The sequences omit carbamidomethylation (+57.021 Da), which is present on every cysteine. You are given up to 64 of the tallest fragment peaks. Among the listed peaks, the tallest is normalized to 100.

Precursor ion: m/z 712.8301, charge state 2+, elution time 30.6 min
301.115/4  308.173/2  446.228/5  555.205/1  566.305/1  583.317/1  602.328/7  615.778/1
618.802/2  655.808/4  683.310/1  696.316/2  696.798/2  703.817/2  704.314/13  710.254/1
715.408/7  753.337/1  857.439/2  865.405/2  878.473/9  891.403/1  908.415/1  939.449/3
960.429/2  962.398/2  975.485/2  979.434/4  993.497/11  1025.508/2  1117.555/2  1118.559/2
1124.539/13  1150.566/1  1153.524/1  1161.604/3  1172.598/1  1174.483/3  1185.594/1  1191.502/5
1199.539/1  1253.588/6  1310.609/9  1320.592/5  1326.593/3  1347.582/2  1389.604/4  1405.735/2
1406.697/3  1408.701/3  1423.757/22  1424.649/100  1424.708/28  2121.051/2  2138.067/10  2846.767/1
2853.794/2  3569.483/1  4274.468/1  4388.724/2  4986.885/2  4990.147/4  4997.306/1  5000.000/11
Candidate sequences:
1) NGEMDYLRPDSK (0.99)
Mods: none
Monoisotopic mass: 1423.6402 Da
Explained intensity: 57%
Cleavages seen: 9 of 11
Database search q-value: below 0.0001
Peak assignments: 446.23 y4, 602.33 y5, 715.41 y6, 878.47 y7, 993.50 y8, 1124.54 y9, 1253.59 y10, 1310.61 y11, 655.81 y11 2+, 301.12 b3, 710.25 b6, 979.43 b8, 1191.50 b10, 975.49 y8-H2O, 962.40 b8-NH3, 1174.48 b10-NH3, 703.82 prec-H2O 2+, 704.31 prec-NH3 2+, 1424.65 prec

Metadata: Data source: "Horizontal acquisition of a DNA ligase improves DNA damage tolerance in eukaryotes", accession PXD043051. Species: Adineta vaga. Proteolytic enzyme: trypsin. Instrument | timsTOF Pro.